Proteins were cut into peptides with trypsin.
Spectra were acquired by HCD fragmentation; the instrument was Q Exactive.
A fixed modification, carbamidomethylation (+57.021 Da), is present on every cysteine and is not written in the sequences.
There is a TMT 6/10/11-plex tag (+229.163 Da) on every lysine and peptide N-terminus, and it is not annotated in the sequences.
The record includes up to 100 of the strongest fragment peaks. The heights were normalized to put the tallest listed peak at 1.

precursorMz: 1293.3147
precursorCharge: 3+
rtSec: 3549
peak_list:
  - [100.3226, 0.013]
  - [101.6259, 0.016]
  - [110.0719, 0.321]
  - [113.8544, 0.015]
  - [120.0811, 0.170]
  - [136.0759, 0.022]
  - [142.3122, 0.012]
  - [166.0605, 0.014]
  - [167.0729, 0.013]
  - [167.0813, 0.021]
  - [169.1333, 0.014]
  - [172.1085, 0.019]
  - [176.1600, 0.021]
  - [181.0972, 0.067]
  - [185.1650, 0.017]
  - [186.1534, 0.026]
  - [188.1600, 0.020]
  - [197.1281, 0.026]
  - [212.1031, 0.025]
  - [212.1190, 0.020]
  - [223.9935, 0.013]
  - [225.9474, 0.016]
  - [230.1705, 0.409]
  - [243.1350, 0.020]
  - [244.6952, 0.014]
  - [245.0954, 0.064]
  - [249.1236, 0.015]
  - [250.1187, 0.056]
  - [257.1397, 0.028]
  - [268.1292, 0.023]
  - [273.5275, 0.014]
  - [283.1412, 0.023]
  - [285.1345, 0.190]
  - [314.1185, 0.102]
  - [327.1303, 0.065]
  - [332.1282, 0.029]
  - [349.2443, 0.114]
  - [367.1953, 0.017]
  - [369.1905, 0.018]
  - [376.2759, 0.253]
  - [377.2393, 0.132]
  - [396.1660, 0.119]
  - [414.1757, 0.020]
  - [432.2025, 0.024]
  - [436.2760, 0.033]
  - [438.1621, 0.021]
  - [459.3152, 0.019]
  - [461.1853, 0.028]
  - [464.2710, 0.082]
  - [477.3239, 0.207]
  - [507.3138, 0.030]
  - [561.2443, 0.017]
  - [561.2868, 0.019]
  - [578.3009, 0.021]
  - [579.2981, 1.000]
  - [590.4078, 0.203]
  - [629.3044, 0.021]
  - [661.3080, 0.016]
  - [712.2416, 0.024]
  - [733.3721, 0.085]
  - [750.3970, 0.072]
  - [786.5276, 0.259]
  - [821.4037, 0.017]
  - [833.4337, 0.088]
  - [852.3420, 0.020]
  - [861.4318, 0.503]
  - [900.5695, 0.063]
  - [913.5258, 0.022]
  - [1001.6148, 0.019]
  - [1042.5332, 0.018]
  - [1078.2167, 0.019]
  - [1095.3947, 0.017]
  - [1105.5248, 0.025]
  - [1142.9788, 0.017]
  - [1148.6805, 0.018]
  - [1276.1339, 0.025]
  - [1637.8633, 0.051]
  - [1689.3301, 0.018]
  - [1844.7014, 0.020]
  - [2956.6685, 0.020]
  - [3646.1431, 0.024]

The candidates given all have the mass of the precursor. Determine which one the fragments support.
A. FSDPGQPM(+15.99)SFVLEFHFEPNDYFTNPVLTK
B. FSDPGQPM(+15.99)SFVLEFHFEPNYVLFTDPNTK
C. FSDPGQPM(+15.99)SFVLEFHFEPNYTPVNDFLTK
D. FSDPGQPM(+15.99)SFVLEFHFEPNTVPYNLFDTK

Candidate A.

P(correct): 0.99
Annotation: 110.07 (Imm-H), 120.08 (Imm-F), 136.08 (Imm-Y), 169.13 (internal PV-CO), 197.13 (internal PV), 212.10 (internal PN), 230.17 (whole tag), 243.14 (internal LE), 245.10 (internal PM(+15.99)), 249.12 (internal FT), 257.14 (internal FH-CO), 283.14 (internal PGQ), 285.13 (internal FH), 314.12 (internal PM(+15.99)S-H2O), 327.13 (internal PND), 332.13 (internal PM(+15.99)S), 349.24 (a1), 376.28 (y1), 377.24 (b1), 396.17 (internal EFH-H2O), 414.18 (internal EFH), 432.20 (internal FHF), 436.28 (a2), 459.32 (y2-H2O), 464.27 (b2), 477.32 (y2), 561.24 (internal EFHF), 561.29 (b3-H2O), 579.30 (b3), 590.41 (y3), 733.37 (b5), 786.53 (y5), 833.43 (a6), 861.43 (b6), 900.57 (y6), 1001.61 (y7), 1105.52 (b8), 1148.68 (y8), 1637.86 (y12)